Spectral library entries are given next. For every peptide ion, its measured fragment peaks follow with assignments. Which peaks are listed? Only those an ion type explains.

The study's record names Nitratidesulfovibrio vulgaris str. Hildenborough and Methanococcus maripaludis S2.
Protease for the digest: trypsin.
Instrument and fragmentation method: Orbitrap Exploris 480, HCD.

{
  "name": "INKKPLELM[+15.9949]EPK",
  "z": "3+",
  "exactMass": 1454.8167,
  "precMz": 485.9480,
  "productMz": [129.102, 147.114, 183.151, 200.141, 209.093, 211.110, 211.146, 226.158, 227.104, 228.134, 243.145, 244.166, 257.197, 340.188, 355.199, 371.239, 448.253, 464.616, 480.277, 520.244, 542.317, 550.804, 581.383, 614.854, 633.331, 639.874, 663.359, 671.876, 729.348, 762.369, 908.512, 972.510, 1100.603],
  "RelativeIntensity": [65, 7, 6, 6, 14, 7, 7, 8, 9, 10, 20, 42, 10, 8, 8, 9, 13, 12, 8, 12, 6, 22, 8, 19, 17, 13, 9, 56, 8, 20, 35, 100, 15],
  "assignment": ["y1-18", "y1", "internal PL-28", "a2", "internal EP-18", "b2-17", "internal PL", "y2-18", "internal EP", "b2", "internal NK", "y2", "internal KK", "internal PLE", "y3-18", "internal NKK", "y11(3+)", "p-64(3+)", "p-17(3+)", "y4", "b9(2+)", "y9(2+)", "b5", "y10(2+)", "y5", "y11-64(2+)", "y11-17(2+)", "y11(2+)", "internal PLELM[+15.9949]E", "y6", "y8-64", "y8", "y9"]
}
Assignment confidence: 99%

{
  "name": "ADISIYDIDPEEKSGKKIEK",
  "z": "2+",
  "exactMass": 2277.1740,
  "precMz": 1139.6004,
  "productMz": [201.124, 276.158, 300.155, 369.178, 387.188, 389.241, 472.279, 479.215, 482.262, 500.271, 507.211, 517.337, 636.860, 645.325, 663.338, 702.453, 750.918, 760.349, 778.367, 789.484, 808.435, 873.449, 889.968, 891.443, 945.480, 990.029, 990.523, 1002.025, 1002.525, 1006.476, 1046.578, 1066.551, 1130.596, 1131.093, 1254.706, 1272.720, 1387.748, 1500.839, 1615.854, 1778.935],
  "RelativeIntensity": [7, 4, 8, 52, 29, 9, 8, 7, 38, 19, 6, 11, 7, 4, 10, 7, 4, 8, 22, 12, 4, 5, 18, 8, 4, 11, 15, 9, 15, 15, 26, 14, 18, 33, 5, 100, 25, 12, 12, 13],
  "assignment": ["internal IS", "y2", "b3", "b4-18", "b4", "y3", "a5", "internal SIYD", "b5-18", "b5", "internal YDID", "y4", "y11(2+)", "b6-18", "b6", "y6", "y13(2+)", "b7-18", "b7", "y7", "y14(2+)", "b8-18", "y15(2+)", "b8", "b17(2+)", "y17(2+)", "y17(2+) isotope", "b18(2+)", "b18(2+) isotope", "b9", "y18(2+)", "b19(2+)", "p-18(2+)", "p-17(2+)", "y11-18", "y11", "y12", "y13", "y14", "y15"]
}
Assignment confidence: 99%

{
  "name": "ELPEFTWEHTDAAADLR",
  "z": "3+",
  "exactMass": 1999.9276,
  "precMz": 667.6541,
  "productMz": [102.056, 110.072, 159.092, 175.119, 199.109, 215.140, 225.125, 227.104, 243.135, 249.126, 288.204, 374.173, 474.268, 475.222, 476.237, 485.245, 545.307, 586.944, 587.277, 616.344, 642.805, 684.317, 693.331, 731.373, 757.857, 766.865, 822.378, 831.389, 832.414, 870.909, 879.914, 880.413, 951.468, 969.481, 1098.513, 1284.599],
  "RelativeIntensity": [7, 18, 8, 9, 32, 79, 7, 50, 15, 4, 100, 14, 7, 8, 6, 17, 8, 35, 48, 20, 14, 5, 21, 19, 14, 48, 13, 26, 38, 9, 35, 48, 5, 28, 19, 8],
  "assignment": ["a1", "Imm-H", "Imm-W", "y1", "internal PE-28", "a2", "b2-18", "internal PE", "b2", "internal FT", "y2", "internal PEF", "y4", "internal PEFT", "y9-18(2+)", "y9(2+)", "y5", "y15(3+)", "y15(3+) isotope", "y6", "y11(2+)", "y12-18(2+)", "y12(2+)", "y7", "y13-18(2+)", "y13(2+)", "y14-18(2+)", "y14(2+)", "y8", "y15-18(2+)", "y15(2+)", "y15(2+) isotope", "y9-18", "y9", "y10", "y11"]
}
Assignment confidence: 99%

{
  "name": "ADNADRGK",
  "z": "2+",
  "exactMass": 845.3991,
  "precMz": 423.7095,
  "productMz": [129.103, 147.113, 158.093, 159.077, 186.089, 187.072, 230.078, 273.655, 284.089, 301.116, 322.163, 330.676, 360.236, 372.153, 379.187, 379.675, 388.190, 414.706, 415.196, 457.257, 458.236, 470.149, 475.264, 528.293, 546.301, 642.340, 643.317, 660.345, 757.360, 758.350, 775.375],
  "RelativeIntensity": [50, 17, 5, 31, 4, 40, 6, 8, 3, 11, 20, 57, 23, 4, 4, 19, 65, 12, 22, 4, 4, 4, 44, 5, 66, 5, 29, 100, 4, 17, 33],
  "assignment": ["y1-18", "y1", "internal NA-28", "a2", "internal NA", "b2", "internal DN", "y5(2+)", "b3-17", "b3", "y6-17(2+)", "y6(2+)", "y3", "b4", "y7-18(2+)", "y7-17(2+)", "y7(2+)", "p-18(2+)", "p-17(2+)", "y4-18", "y4-17", "b5-17", "y4", "y5-18", "y5", "y6-18", "y6-17", "y6", "y7-18", "y7-17", "y7"]
}
Assignment confidence: 99%